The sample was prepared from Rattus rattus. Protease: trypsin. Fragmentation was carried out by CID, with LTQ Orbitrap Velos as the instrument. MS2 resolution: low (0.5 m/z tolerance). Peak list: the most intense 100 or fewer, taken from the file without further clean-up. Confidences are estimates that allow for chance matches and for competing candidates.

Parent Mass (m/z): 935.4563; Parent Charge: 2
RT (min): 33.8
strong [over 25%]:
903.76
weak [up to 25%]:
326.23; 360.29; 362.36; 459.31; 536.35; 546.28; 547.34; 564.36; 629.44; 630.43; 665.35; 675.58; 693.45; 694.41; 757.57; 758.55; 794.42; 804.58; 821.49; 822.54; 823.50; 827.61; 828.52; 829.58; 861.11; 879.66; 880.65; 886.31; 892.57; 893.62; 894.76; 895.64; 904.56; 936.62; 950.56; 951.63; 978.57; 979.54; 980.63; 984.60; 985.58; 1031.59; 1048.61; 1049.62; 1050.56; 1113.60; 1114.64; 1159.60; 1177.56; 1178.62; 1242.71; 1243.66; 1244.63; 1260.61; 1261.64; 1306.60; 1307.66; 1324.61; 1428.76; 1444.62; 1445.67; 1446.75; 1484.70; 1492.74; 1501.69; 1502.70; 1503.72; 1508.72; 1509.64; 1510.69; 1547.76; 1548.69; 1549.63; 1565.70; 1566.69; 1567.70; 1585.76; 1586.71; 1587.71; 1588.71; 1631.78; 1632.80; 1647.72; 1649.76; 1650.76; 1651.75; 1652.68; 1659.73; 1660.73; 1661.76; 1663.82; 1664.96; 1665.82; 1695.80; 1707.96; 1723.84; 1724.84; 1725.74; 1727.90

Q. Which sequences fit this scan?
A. {"(itraq8)-GW(ox)EEGVAQM(ox)SVGQR": "90%"}

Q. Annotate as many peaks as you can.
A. 892.57 (y(8)) | 1048.61 (y(10)) | 362.36 (b(1)) | 564.36 (b(2)) | 822.54 (b(4)) | 879.66 (b(5)) | 978.57 (b(6)) | 1049.62 (b(7)) | 823.50 (b(4) M+1) | 880.65 (b(5) M+1) | 893.62 (y(8) M+1) | 979.54 (b(6) M+1) | 1050.56 (b(7) M+1)

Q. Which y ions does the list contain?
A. y8 and y10.